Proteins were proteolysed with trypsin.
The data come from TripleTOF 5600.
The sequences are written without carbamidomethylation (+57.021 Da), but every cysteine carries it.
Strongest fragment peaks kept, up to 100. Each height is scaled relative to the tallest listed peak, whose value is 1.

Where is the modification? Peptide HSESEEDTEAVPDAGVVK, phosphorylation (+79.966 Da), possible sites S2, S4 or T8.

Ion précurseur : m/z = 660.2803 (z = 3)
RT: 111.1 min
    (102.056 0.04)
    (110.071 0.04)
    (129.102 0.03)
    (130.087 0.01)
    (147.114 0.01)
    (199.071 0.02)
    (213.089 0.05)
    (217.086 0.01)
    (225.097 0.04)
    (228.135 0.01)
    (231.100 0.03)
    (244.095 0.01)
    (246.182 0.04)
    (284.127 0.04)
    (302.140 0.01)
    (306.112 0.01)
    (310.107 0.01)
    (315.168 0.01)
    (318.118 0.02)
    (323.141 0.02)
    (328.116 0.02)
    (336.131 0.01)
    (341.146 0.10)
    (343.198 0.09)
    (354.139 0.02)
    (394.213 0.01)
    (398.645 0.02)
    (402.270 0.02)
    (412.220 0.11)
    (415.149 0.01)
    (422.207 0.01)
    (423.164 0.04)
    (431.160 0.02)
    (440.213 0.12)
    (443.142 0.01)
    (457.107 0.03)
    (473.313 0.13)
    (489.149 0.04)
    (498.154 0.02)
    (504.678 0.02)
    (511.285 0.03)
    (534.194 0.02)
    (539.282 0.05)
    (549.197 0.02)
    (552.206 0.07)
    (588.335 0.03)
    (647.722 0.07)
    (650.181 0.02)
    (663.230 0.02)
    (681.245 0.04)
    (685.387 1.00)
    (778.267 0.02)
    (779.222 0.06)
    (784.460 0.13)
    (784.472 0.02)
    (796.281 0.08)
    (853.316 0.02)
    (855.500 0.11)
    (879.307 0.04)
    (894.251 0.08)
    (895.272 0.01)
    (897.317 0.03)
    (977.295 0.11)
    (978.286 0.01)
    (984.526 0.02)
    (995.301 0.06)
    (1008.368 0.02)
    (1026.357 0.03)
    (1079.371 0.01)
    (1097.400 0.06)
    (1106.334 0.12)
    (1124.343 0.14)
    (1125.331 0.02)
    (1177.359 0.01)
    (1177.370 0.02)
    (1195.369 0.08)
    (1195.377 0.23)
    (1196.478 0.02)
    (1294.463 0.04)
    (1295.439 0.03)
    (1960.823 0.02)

The modification sits at S4, so the peptide is HSES(ph)EEDTEAVPDAGVVK. The site that agrees with b2 at 225.097 and b3 at 354.139 is S4 and not S2. b5 at 650.181, b6 at 779.222 and b7 at 894.251 will fit S4 but will not fit T8.

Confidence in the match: 98%
Annotated peaks: 685.387 y7, 1195.377 b10, 1124.343 b9, 473.313 y5, 784.460 y8, 1106.334 b9-H2O, 440.213 int PDAGV, 855.500 y9, 977.295 b8-H2O, 341.146 int PDAG, 343.198 y7²⁺, 894.251 b7, 796.281 b7-H3PO4, 552.206 b5-H3PO4, 647.722 b11²⁺, 779.222 b6, 1097.400 b10-H3PO4, 995.301 b8, 539.282 int PDAGVV, 1294.463 b11, 681.245 b6-H3PO4, 246.182 y2, 284.127 int PDA, 225.097 b2, 489.149 b8-H2O²⁺, 423.164 b4-H3PO4, 102.056 immonium E, 110.071 immonium H, 588.335 y6, 1026.357 b9-H3PO4, 129.102 y1-H2O, 897.317 b8-H3PO4, 231.100 int TE, 1196.478 b11-H3PO4, 498.154 b8²⁺, 549.197 b10-H3PO4²⁺, 984.526 y10, 1177.370 b10-H2O, 650.181 b5, 402.270 y4, 354.139 b3, 398.645 b7-H3PO4²⁺, 130.087 y1-NH3, 228.135 int AGV, 336.131 b3-H2O, 147.114 y1, 244.095 int DAG